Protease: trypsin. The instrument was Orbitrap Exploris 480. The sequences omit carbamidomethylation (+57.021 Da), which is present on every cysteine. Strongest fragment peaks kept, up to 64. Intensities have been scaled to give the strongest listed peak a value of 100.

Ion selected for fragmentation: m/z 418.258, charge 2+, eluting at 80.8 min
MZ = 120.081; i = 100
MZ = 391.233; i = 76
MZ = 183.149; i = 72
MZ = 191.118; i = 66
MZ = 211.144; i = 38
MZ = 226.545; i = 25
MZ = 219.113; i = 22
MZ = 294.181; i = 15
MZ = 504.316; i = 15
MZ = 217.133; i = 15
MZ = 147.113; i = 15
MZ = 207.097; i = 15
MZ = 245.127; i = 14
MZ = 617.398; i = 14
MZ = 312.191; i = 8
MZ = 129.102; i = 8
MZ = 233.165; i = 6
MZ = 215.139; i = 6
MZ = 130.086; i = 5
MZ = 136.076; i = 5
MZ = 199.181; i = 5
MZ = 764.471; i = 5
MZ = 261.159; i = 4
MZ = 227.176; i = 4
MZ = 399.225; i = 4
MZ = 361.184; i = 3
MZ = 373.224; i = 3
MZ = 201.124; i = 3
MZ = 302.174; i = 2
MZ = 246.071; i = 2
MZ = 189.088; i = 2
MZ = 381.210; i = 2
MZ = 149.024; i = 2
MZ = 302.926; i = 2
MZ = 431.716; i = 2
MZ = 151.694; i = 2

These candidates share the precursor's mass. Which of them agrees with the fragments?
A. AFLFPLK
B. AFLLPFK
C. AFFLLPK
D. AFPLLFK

Chosen: B (AFLLPFK).

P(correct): 0.99
Annotated peaks: 120.08 [Imm-F]; 129.10 [y(1)-H2O]; 130.09 [y(1)-NH3]; 147.11 [y(1)]; 183.15 [internal-LP-CO]; 191.12 [a(2)]; 199.18 [internal-LL-CO]; 211.14 [internal-LP]; 217.13 [internal-PF-CO]; 219.11 [b(2)]; 227.18 [internal-LL]; 233.17 [internal-FL-CO]; 245.13 [internal-PF]; 261.16 [internal-FL]; 294.18 [y(2)]; 373.22 [y(3)-H2O]; 391.23 [y(3)]; 504.32 [y(4)]; 617.40 [y(5)]; 764.47 [y(6)]